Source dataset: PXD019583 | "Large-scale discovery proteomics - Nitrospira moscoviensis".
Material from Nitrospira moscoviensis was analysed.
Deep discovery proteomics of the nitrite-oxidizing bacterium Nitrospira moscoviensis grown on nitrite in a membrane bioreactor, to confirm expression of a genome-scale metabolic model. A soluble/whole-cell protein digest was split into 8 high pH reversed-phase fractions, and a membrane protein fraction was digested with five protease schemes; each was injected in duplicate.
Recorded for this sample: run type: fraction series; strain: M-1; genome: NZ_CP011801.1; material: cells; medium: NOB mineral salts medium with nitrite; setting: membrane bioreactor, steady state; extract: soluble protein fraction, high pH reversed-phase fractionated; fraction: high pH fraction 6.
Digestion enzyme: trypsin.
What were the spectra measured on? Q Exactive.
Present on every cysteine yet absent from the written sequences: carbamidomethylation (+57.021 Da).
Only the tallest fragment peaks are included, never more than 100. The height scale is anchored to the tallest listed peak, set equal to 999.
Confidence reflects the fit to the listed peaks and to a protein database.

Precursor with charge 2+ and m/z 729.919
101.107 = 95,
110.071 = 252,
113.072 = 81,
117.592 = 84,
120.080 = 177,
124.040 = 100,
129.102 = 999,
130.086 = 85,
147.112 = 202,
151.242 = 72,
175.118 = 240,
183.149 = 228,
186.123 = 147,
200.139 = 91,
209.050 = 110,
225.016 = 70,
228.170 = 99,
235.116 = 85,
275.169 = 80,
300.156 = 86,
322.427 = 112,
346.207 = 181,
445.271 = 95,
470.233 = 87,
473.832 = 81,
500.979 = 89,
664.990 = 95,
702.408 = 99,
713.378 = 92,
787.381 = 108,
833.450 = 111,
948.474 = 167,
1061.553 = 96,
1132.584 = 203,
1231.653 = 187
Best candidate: KVVALDMGSLVAGAK
Certainty: secure
Modified residues: none
Share of listed intensity explained: 54%
Backbone bonds with an ion: 10 of 14
From protein: Chaperone protein ClpB (clpB, A0A0K2GCG7)
Position in protein: 235-249
Organism: Nitrospira moscoviensis
Neutral mass: 1457.823 Da
Order not shown by the fragments: K1-V2, G8-L10, G13-A14
Annotated peaks: 147.112 y1 +K | 275.169 y3 +GA | 346.207 y4 +A | 445.271 y5 +V | 702.408 y8 +GSL | 833.450 y9 +M | 948.474 y10 +D | 1061.553 y11 +L | 1132.584 y12 +A | 1231.653 y13 +V | 228.170 b2 +KV | 129.102 y1-H2O | 130.086 y1-NH3 | 200.139 y2-H2O | 101.107 a1